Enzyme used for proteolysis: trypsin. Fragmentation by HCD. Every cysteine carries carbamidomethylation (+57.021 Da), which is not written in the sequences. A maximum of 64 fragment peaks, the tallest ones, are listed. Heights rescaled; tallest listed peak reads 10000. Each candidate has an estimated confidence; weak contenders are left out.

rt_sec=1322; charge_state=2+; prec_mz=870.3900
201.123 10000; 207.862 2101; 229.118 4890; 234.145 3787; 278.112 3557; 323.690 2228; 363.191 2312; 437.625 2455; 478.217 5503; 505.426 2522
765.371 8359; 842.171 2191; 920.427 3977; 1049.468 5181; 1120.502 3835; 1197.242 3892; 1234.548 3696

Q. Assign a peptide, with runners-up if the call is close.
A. DIYNNAENNTIDESK
P(correct): 0.99

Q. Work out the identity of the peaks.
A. 234.145 y_2; 363.191 y_3; 478.217 y_4; 920.427 y_8; 1049.468 y_9; 1120.502 y_10; 1234.548 y_11; 229.118 b_2; 201.123 a_2; 278.112 internal-YN

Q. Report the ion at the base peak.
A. The peak at m/z 201.123 is the ion a_2, which here means the first 2 residues (DI), charge 1+, minus CO.

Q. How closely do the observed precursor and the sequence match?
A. The error is +0.5 ppm relative to the theoretical m/z of 870.3896.

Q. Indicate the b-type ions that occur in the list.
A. b2.